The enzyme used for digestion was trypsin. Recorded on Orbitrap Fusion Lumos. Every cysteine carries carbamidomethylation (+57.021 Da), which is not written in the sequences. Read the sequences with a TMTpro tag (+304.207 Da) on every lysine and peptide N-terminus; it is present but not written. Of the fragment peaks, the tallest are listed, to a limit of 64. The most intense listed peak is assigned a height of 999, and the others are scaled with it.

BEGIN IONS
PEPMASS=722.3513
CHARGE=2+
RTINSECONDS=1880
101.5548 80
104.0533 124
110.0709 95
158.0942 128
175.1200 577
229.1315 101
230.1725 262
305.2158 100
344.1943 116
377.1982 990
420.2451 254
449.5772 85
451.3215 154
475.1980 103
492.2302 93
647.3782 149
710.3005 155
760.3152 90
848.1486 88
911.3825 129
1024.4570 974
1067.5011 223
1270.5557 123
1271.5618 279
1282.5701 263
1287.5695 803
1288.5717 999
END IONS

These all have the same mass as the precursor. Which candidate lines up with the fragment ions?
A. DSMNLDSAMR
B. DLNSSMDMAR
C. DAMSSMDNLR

Answer: B (DLNSSMDMAR). For the b and y ions, the match counts are 5 for A, 9 for B and 3 for C.

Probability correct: 99%
Matched peaks: imm(M) at 104.0533, y1-NH3 at 158.0942, y1 at 175.1200, y2-NH3 at 229.1315, intact tag at 305.2158, y3 at 377.1982, b1 at 420.2451, y4-NH3 at 475.1980, y4 at 492.2302, b3 at 647.3782, y6 at 710.3005, y8 at 911.3825, y9 at 1024.4570, b7 at 1067.5011